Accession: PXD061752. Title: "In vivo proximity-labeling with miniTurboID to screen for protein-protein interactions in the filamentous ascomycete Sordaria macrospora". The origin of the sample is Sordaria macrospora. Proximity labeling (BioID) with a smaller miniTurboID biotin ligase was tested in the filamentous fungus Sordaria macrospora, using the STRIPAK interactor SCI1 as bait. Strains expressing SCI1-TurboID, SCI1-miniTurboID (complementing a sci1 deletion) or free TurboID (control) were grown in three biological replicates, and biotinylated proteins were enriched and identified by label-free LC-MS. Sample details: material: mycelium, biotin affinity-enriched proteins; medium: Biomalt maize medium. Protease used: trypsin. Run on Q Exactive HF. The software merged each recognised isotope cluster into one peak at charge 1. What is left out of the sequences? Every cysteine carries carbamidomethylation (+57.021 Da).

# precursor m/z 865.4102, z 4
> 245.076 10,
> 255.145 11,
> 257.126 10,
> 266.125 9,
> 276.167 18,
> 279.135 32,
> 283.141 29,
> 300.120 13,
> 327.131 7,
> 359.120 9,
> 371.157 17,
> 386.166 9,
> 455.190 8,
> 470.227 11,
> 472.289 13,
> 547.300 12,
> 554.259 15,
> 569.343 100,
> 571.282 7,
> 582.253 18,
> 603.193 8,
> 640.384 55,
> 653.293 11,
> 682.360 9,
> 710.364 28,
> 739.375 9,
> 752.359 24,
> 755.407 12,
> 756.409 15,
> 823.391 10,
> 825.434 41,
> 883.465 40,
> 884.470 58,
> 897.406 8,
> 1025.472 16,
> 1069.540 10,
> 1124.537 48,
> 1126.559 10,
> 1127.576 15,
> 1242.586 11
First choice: AGQEGKPNDQVPGGAPSDAVATESNQQPIAHGAYP
Confidence in the match: good
Chemical formula: C146H224N44O54; Monoisotopic mass: 3457.6135 Da; Error: -0.5 ppm; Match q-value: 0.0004; From protein: RRM domain-containing protein (SMACR_00702, A0A8S8ZWS9); Precursor neutral mass: 3457.612 Da; Residues the ladder does not order: A1-Q3, G5-K6, P7-D9, P12-P16, S17-Q27, P28-A33, Y34-P35
Peak labels:
> 245.076 10 "n/a",
> 255.145 11 "n/a",
> 257.126 10 "b3+",
> 266.125 9 "int(AHG)",
> 276.167 18 "n/a",
> 279.135 32 "y2+",
> 283.141 29 "int(PGGA)",
> 300.120 13 "int(PSD)",
> 327.131 7 "int(PND)",
> 359.120 9 "n/a",
> 371.157 17 "int(APSD)",
> 386.166 9 "b4+",
> 455.190 8 "int(PNDQ)",
> 470.227 11 "int(PSDAV)",
> 472.289 13 "n/a",
> 547.300 12 "int(PIAHGA)",
> 554.259 15 "b6-NH3+",
> 569.343 100 "n/a",
> 571.282 7 "b6+",
> 582.253 18 "n/a",
> 603.193 8 "n/a",
> 640.384 55 "n/a",
> 653.293 11 "n/a",
> 682.360 9 "n/a",
> 710.364 28 "n/a",
> 739.375 9 "n/a",
> 752.359 24 "b16++",
> 755.407 12 "n/a",
> 756.409 15 "n/a",
> 823.391 10 "n/a",
> 825.434 41 "y8+",
> 883.465 40 "n/a",
> 884.470 58 "n/a",
> 897.406 8 "b9+",
> 1025.472 16 "b10+",
> 1069.540 10 "n/a",
> 1124.537 48 "b11+",
> 1126.559 10 "n/a",
> 1127.576 15 "n/a",
> 1242.586 11 "n/a"